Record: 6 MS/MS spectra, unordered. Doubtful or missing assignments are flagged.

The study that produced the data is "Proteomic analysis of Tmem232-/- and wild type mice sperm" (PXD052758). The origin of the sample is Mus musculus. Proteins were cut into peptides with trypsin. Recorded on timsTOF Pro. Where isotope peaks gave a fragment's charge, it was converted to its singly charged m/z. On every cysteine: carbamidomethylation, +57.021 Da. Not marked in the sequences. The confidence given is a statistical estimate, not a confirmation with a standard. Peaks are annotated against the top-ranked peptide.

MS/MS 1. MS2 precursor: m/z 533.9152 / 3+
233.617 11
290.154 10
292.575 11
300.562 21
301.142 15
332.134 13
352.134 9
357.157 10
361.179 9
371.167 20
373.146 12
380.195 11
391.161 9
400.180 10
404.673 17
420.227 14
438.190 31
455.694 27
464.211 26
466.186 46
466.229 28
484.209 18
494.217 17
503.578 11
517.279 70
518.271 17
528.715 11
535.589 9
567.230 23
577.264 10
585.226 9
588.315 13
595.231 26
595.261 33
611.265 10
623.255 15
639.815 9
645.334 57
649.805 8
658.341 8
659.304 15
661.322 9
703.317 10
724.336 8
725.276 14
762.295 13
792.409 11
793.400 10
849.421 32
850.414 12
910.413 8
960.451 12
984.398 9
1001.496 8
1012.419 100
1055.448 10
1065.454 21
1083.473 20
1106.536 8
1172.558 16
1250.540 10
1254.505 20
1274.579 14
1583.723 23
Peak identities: 290.154 = a3, 357.157 = b4-18, 404.673 = b8^2, 420.227 = y3, 494.217 = b5-18, 517.279 = y4, 588.315 = y5, 595.261 = a6, 623.255 = b6, 645.334 = y6, 792.409 = y7, 849.421 = y8, 960.451 = y9-17, 1012.419 = b10, 1065.454 = b11-18, 1083.473 = b11
First choice: M[+15.9949]GLGHE[-18.0106]QGFGAPCLK [outside chance, 30%]; alternatively something unlisted [favoured, 70%]
Precursor neutral mass: 1598.724 Da

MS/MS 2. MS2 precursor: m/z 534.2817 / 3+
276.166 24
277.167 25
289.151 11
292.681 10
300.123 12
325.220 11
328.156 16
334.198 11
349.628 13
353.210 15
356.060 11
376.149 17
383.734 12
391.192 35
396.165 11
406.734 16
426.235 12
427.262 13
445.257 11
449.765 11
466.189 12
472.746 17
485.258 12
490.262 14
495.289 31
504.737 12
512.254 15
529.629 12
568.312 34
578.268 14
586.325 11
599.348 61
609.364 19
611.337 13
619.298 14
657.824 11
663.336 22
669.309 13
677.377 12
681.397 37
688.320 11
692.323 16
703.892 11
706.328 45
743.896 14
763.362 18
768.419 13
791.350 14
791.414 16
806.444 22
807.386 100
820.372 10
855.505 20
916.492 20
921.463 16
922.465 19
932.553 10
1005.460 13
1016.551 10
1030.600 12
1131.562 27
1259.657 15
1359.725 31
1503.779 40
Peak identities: 276.166 = y2, 391.192 = y3, 426.235 = internal PQVT, 490.262 = y4, 619.298 = y5, 663.336 = b12^2, 677.377 = b6-18, 688.320 = y6-18, 706.328 = y6, 807.386 = y7, 1131.562 = y10, 1259.657 = y11, 1503.779 = y13
First choice: PPFKPQVTSEVDTR [secure, 99%]
PTMs: none; Molecular formula: C71H113N19O23; Matched intensity: 31%; Cleavages seen: 9 of 13; Source protein: RAC-beta serine/threonine-protein kinase (Akt2, Q60823); Precursor neutral mass: 1599.823 Da

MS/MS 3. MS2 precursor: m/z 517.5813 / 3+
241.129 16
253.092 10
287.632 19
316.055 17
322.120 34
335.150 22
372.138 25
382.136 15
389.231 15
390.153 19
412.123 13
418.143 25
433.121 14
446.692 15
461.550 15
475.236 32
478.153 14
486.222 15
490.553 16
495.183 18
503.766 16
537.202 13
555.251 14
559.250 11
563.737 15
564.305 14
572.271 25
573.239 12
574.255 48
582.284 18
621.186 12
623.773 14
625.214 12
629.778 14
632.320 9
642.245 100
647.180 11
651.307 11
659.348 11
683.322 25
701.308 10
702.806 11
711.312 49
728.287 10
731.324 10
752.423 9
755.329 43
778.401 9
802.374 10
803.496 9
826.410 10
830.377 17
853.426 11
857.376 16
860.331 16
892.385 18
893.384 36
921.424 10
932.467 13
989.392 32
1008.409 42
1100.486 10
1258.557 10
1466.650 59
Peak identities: 335.150 = y2, 372.138 = internal HD[-18.0106]H, 446.692 = y6^2, 478.153 = y3-17, 495.183 = y3, 563.737 = y8^2, 625.214 = y4-17, 642.245 = y4, 659.348 = b6, 755.329 = y5, 778.401 = b7-18, 892.385 = y6, 989.392 = y7
First choice: LTPIHD[-18.0106]HIFCCR [probable, 90%]
PTMs: dehydration on D6; Molecular formula: C68H103N21O17S2; Matched intensity: 27%; Cleavages seen: 7 of 11; Source protein: Proteasome subunit beta type-6 (Psmb6, Q60692); Precursor neutral mass: 1549.722 Da

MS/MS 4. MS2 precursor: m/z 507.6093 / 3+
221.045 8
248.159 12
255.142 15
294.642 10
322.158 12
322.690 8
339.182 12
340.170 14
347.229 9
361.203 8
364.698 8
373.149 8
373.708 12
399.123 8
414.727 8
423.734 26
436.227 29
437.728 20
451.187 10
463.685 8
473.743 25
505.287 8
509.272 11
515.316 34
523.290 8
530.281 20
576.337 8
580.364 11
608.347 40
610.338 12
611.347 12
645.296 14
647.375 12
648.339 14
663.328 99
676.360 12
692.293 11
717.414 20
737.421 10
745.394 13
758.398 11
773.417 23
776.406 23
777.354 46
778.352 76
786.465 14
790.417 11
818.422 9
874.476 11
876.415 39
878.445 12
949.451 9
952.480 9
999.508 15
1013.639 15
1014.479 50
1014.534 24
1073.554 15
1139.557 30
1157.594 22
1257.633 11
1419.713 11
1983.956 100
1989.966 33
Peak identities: nothing assigned
First choice: no peptide assigned
Precursor neutral mass: 1519.806 Da

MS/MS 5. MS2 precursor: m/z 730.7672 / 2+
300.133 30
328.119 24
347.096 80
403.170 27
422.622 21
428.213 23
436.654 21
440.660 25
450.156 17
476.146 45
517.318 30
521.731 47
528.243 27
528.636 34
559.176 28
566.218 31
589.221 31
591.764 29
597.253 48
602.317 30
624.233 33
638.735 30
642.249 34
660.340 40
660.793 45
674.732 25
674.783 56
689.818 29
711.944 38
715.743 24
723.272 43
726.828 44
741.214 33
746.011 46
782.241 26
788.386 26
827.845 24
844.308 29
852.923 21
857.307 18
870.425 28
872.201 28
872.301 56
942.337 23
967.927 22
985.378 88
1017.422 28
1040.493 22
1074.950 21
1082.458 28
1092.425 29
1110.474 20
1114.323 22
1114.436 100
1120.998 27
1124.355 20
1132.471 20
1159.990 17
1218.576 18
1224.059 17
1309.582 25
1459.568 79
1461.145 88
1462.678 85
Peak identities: nothing assigned
First choice: none found
Precursor neutral mass: 1459.520 Da

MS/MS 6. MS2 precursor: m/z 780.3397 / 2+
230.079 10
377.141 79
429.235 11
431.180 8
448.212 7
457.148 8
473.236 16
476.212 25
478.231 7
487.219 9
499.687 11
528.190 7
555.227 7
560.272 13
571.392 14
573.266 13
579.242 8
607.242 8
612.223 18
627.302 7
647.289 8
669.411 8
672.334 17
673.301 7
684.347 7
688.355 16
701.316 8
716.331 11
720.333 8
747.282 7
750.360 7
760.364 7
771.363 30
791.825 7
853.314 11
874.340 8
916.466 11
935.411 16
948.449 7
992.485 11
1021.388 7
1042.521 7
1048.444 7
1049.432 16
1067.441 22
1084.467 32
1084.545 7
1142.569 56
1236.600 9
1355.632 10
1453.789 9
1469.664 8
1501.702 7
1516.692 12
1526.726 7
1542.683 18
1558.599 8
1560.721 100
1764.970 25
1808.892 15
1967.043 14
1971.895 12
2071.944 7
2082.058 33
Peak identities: 230.079 = b2, 377.141 = b3, 473.236 = internal PVFE, 476.212 = b4, 560.272 = internal PVFES, 573.266 = b5, 612.223 = y6, 672.334 = b6, 948.449 = b8, 1067.441 = y10-17, 1084.467 = y10
First choice: NDFVPVFESSSNSM [favoured, 80%]; alternatively something unlisted [outside chance, 20%]
Precursor neutral mass: 1558.665 Da